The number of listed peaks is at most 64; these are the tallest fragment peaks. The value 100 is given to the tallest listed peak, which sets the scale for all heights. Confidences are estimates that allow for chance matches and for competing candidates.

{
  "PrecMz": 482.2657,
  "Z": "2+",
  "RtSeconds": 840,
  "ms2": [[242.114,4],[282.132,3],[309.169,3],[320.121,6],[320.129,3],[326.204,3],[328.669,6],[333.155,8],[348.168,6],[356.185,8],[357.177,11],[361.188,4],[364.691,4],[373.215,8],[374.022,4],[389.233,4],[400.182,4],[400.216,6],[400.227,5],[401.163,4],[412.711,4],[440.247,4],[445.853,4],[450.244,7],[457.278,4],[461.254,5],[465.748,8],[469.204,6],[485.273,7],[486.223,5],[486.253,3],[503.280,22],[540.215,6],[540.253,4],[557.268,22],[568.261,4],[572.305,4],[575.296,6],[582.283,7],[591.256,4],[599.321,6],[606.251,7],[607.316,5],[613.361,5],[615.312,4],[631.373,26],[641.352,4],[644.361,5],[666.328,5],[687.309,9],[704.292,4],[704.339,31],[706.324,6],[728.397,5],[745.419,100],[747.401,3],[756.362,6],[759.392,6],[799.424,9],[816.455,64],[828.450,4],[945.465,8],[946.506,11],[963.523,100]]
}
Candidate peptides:
* FANKNELK (99%)
Modifications: none; Calculated monoisotopic mass: 962.5185 Da; Precursor error: -1.7 ppm; Cleavages seen: 6 of 7; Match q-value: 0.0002; Protein's organism: Caulobacter vibrioides; Cleavage: one end was not made by the enzyme; Residues whose order the peaks leave open: L7-K8
Fragment annotation:
m/z 745.419: y6
m/z 963.523: p
m/z 816.455: y7
m/z 704.339: b6
m/z 631.373: y5
m/z 503.280: y4
m/z 357.177: int NEL
m/z 799.424: b7-H2O
m/z 687.309: b6-NH3
m/z 333.155: b3
m/z 373.215: y6(2+)
m/z 485.273: y4-H2O
m/z 575.296: b5
m/z 400.216: b7-H2O(2+)
m/z 461.254: b4
m/z 613.361: y5-H2O
m/z 728.397: y6-NH3
m/z 389.233: y3
m/z 486.253: y4-NH3

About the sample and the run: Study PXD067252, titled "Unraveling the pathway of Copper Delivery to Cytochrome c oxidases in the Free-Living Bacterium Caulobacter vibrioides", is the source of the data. Sample: Caulobacter vibrioides NA1000. Conditions of this sample: strain: NA1000; material: whole cells. Digest: trypsin. The instrument was timsTOF Pro.